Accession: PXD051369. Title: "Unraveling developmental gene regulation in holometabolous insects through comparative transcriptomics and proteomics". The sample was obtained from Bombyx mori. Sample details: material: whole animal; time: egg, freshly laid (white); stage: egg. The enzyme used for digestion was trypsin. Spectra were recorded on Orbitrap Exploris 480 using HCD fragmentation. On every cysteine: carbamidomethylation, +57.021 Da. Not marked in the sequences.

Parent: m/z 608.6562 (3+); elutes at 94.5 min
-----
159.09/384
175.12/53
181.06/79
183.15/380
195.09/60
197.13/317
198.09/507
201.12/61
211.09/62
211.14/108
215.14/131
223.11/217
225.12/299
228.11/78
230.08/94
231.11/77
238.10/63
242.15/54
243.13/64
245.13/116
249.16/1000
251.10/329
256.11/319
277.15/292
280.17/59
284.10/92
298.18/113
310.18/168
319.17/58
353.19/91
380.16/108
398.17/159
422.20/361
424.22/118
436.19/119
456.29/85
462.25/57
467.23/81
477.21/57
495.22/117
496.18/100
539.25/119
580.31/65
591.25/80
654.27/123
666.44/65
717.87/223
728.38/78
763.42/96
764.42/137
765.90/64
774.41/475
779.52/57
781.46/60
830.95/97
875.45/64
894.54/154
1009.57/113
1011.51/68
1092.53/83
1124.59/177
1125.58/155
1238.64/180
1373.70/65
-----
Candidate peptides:
- YLLSVRPLLDN[+0.9840]DNYK, probability 98%
Formula: C83H130N20O26
Precursor mass error: +0.1 ppm
Intensity explained: 29%
Bonds covered: 8 of 14
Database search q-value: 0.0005
From protein: carnitine O-palmitoyltransferase (101737109, A0A8R2AIX3)
Location: 186-200
Species: Bombyx mori
Interpreted peaks: 249.16: a2, 277.15: b2, 310.18: y2, 424.22: y3, 456.29: internal LSVR, 539.25: y4, 654.27: y5, 717.87: y12^2, 765.90: y13-17^2, 774.41: y13^2, 830.95: y14^2, 1092.53: y9